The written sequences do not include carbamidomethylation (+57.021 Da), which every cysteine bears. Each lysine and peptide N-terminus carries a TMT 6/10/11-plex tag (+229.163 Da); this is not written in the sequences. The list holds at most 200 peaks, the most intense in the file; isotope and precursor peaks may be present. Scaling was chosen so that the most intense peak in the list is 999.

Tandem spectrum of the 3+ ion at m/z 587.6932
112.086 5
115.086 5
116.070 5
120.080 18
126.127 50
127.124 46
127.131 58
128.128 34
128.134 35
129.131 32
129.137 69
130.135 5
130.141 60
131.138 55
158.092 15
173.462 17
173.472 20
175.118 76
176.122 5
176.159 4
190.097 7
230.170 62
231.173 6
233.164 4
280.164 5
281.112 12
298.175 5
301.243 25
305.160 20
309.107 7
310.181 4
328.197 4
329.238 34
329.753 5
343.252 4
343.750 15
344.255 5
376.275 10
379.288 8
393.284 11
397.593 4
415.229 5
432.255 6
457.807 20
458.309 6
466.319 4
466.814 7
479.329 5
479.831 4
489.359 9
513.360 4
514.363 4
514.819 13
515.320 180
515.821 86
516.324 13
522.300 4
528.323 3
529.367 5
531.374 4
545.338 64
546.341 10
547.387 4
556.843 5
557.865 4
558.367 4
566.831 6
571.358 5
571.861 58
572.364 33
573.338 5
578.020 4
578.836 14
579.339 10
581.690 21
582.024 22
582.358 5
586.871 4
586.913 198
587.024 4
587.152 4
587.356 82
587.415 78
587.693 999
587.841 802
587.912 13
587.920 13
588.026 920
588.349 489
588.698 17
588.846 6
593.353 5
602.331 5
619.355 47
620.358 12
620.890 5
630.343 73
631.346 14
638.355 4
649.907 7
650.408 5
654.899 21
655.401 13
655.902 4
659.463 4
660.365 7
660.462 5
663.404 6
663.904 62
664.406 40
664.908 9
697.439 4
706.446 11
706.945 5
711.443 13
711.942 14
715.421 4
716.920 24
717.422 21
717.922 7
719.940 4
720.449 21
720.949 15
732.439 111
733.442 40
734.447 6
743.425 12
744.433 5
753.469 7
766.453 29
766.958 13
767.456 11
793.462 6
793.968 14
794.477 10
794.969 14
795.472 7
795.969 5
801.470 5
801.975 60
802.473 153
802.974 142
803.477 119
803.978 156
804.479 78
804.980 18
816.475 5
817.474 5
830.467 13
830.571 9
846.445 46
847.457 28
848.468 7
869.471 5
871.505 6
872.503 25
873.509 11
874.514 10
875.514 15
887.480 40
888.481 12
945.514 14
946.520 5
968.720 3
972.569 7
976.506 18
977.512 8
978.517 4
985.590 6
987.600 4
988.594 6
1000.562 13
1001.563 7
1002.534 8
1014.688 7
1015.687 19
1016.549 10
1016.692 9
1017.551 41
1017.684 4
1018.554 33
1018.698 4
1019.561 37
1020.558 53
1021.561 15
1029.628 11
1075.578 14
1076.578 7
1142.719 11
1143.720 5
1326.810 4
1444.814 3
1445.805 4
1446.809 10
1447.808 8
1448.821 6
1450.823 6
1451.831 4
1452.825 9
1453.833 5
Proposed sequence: VKVEDIPSLFR
Match probability: 0.99
Modified residues: only the fixed ones
Formula: C76[13C]8H139N17[15N]2O21
Calculated mass: 1760.0602 Da
Matched intensity: 38%
Backbone bonds with an ion: 10 of 10
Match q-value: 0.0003
Protein match: Glycerol-3-phosphate dehydrogenase [NAD(+)] (CTHT_0056030, G0SC59)
Location: 397-407
Taxon: Chaetomium thermophilum
Order not fixed by the main ion series: none
Fragment matches: prec 3+ 587.693 | b5 2+ 515.320 | y6 732.439 | b5 2+ iso1 515.821 | y1 175.118 | reporter 129.137 | b8 2+ 663.904 | tag ion 230.170 | reporter 130.141 | reporter 127.131 | b6 2+ 571.861 | reporter 131.138 | reporter 126.127 | y5 619.355 | reporter 127.124 | b8 2+ iso1 664.406 | y6 iso1 733.442 | reporter 128.134 | b1 329.238 | reporter 128.128 | b6 2+ iso1 572.364 | reporter 129.131 | a1 301.243 | y10 2+ 716.920 | prec-H2O 3+ iso1 582.024 | b9 2+ 720.449 | prec-H2O 3+ 581.690 | y10 2+ iso1 717.422 | b8-H2O 2+ 654.899 | b4 2+ 457.807 | y2-NH3 305.160 | imm. F 120.080 | y8 976.506 | b2 2+ 343.750 | b9 2+ iso1 720.949 | y1-NH3 158.092 | y9 1075.578 | b9-H2O 2+ iso1 711.942 | b5 2+ iso2 516.324 | b8-H2O 2+ iso1 655.401 | b9-H2O 2+ 711.443 | y5 iso1 620.358 | b3 2+ 393.284 | b5 1029.628 | b6 1142.719 | b8 2+ iso2 664.908 | y8 iso1 977.512 | y9 iso1 1076.578 | y10 2+ iso2 717.922 | b4 2+ iso1 458.309 | tag ion iso1 231.173 | y6 iso2 734.447 | int. IPS 298.175 | imm. R-NH3 112.086 | y1 iso1 176.122 | b2 2+ iso1 344.255 | y5-NH3 602.331 | b6 iso1 1143.720 | y7-H2O 2+ 415.229 | reporter 130.135 | int. IPS-H2O 280.164 | prec-H2O 3+ iso2 582.358 | y8 iso2 978.517 | y5 2+ 310.181 | y4 522.300 | b8-H2O 2+ iso2 655.902 | b8 1326.810

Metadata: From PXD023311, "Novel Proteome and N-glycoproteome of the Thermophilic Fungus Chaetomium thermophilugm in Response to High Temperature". Organism(s): Thermochaetoides thermophila. Cleaved with trypsin. The instrument was Q Exactive Plus, and the fragmentation method was HCD.